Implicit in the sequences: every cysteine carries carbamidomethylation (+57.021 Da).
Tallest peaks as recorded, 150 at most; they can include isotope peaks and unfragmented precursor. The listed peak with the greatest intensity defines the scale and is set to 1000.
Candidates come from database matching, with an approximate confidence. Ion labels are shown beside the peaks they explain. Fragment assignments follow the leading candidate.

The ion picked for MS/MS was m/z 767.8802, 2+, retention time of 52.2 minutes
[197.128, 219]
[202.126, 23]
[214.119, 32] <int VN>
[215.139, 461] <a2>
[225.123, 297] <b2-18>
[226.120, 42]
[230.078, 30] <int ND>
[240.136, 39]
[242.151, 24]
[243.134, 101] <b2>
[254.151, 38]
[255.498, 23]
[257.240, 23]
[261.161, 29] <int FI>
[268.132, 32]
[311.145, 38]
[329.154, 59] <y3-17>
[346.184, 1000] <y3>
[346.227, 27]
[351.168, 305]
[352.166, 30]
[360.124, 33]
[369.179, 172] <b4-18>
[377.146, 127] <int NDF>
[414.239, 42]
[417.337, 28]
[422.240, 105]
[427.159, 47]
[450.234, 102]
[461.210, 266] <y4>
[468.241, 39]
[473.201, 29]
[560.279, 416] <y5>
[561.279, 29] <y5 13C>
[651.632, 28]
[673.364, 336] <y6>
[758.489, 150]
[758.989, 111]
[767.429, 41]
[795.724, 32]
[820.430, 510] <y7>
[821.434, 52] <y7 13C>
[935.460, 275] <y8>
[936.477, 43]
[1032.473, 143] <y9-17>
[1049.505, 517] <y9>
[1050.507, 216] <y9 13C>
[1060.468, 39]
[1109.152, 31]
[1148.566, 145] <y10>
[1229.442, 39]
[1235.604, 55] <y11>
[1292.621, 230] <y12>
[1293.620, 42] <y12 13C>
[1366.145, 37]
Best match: ELGSVNDFIVDGNR (confidence 99%)
Modifications: none
Chemical formula: C65H103N19O24
Calculated monoisotopic mass: 1533.7423 Da
Mass error: +2.3 ppm
Explained intensity: 75%
Backbone bonds with an ion: 10 of 13
Residues whose order the peaks leave open: E1-L2, G12-R14

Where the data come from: Recorded for this sample: organism: Escherichia coli prey with Bdellovibrio bacteriovorus predator; strain: B. bacteriovorus HD100 Δbd0875 on E. coli S17-1; material: empty bdelloplasts enriched by Percoll gradient; genotype: predator deletion of bd0875 (MIDAS adhesin). Enzyme used for proteolysis: trypsin. Fragmentation was carried out by HCD, with Q Exactive as the instrument.